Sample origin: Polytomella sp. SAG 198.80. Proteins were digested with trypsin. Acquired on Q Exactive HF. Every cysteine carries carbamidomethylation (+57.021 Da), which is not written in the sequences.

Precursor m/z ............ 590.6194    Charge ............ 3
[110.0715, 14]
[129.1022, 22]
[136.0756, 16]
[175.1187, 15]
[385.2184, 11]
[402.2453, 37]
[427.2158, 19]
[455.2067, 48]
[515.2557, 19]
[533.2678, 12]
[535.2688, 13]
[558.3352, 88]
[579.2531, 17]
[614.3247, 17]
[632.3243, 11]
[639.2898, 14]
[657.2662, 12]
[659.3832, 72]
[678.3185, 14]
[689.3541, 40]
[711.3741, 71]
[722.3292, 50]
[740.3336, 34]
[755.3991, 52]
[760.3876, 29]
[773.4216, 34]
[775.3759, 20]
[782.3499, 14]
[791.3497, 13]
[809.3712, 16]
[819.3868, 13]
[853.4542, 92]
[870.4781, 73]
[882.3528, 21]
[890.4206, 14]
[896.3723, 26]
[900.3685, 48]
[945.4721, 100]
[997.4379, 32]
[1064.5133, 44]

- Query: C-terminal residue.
  R, arginine.

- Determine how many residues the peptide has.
  Its length is 16 residues.

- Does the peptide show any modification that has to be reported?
  No, none to report.

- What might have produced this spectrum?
  SMVHPSTCPNTGVVQR
Chance of being right: 0.99
Alternative assignments: none in contention

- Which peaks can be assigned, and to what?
  y1 +R 175.1187
y3 +VQ 402.2453
y5 +GV 558.3352
y6 +T 659.3832
y7 +N 773.4216
y8 +P 870.4781
b4 455.2067
b6 +PS 639.2898
b7 +T 740.3336
b8 +C 900.3685
y3-NH3 385.2184
y8-NH3 853.4542
b7-H2O 722.3292
b8-H2O 882.3528
int(PSTCPN) 657.2662
immonium H 110.0715

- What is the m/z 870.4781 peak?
  At m/z 870.4781 the ion is y8, which denotes the last 8 residues (PNTGVVQR), charge 1+.